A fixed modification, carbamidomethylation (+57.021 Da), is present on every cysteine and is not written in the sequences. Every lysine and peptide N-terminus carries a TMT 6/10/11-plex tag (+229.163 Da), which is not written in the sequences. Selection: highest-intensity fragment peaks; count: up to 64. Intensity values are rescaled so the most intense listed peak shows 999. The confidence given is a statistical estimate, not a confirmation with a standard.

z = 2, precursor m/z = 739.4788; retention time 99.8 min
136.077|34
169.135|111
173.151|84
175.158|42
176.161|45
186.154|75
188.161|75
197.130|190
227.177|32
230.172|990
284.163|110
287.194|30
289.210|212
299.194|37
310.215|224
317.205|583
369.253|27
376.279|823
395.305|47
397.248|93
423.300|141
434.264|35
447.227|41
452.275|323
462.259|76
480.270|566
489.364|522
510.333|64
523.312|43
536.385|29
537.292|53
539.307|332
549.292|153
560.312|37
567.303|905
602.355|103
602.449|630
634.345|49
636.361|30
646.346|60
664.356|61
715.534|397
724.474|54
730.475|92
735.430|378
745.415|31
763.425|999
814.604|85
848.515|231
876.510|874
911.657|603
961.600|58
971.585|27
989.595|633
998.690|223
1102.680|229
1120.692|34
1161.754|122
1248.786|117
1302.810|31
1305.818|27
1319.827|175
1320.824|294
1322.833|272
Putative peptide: SYSPVILIK (very high, 99%)
Mass error: +7.4 ppm | Explained intensity: 87% | Backbone bonds with an ion: 8 of 8 | Source protein: Putative cell wall binding repeat 2-containing protein (Dhaf_4482, B8FWI5) | Protein positions: 371-379 | Precursor neutral mass: 1476.943 Da
Annotated peaks: Imm-Y 136.08; internal PV-CO 169.14; internal PV 197.13; internal IL 227.18; cleaved tag 230.17; internal SPV 284.16; a1 289.21; internal PVI 310.22; b1 317.21; y1 376.28; internal SPVI 397.25; internal PVIL 423.30; internal YSPV 447.23; a2 452.28; b2-H2O 462.26; b2 480.27; y2 489.36; internal PVILI 536.39; a3 539.31; b3-H2O 549.29; b3 567.30; y3 602.45; a4 636.36; b4-H2O 646.35; b4 664.36; y4 715.53; p-H2O^2+ 730.48; a5 735.43; b5-H2O 745.42; b5 763.43; y5 814.60; a6 848.52; b6 876.51; y6 911.66; a7 961.60; b7-H2O 971.59; b7 989.60; y7 998.69; b8 1102.68; y8 1161.75

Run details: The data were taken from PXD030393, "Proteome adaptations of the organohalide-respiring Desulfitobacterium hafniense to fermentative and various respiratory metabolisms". Derived from Desulfitobacterium hafniense DCB-2. The digestion used trypsin. The instrument in this experiment was Orbitrap Fusion Lumos; ions were fragmented by HCD.